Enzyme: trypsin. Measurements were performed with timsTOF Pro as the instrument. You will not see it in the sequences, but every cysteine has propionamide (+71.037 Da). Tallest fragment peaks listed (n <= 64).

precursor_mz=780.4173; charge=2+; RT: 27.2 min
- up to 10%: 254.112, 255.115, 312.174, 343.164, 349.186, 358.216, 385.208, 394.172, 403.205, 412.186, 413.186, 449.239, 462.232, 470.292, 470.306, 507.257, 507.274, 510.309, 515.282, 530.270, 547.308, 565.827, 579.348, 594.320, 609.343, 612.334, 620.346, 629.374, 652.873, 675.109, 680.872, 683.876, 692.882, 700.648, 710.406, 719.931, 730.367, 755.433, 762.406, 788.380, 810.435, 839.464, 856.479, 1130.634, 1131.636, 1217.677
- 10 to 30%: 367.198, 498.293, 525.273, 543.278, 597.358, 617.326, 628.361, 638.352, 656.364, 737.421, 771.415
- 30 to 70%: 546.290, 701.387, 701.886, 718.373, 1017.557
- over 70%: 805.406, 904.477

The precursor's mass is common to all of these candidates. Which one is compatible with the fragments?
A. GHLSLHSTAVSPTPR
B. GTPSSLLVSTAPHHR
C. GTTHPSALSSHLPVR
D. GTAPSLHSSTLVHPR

B (GTPSSLLVSTAPHHR). Totals of matched b and y ions: 3 for A, 18 for B, 1 for C and 1 for D.

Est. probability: 99%
Peak annotations: 312.17 y2; 343.16 b4; 385.21 int(PSSL); 403.21 y7^2+; 412.19 b5-H2O; 449.24 y3; 498.29 int(PSSLL); 515.28 a6; 525.27 b6-H2O; 543.28 b6; 546.29 y4; 565.83 y10^2+; 597.36 int(PSSLLV); 609.34 y11^2+; 617.33 y5; 638.35 b7-H2O; 656.36 b7; 692.88 y13-NH3^2+; 701.39 y13^2+; 701.89 y13^2+ isotope; 718.37 y6; 737.42 b8-H2O; 755.43 b8; 771.42 precursor-H2O^2+; 788.38 y7-NH3; 805.41 y7; 904.48 y8; 1017.56 y9; 1130.63 y10; 1131.64 y10 isotope; 1217.68 y11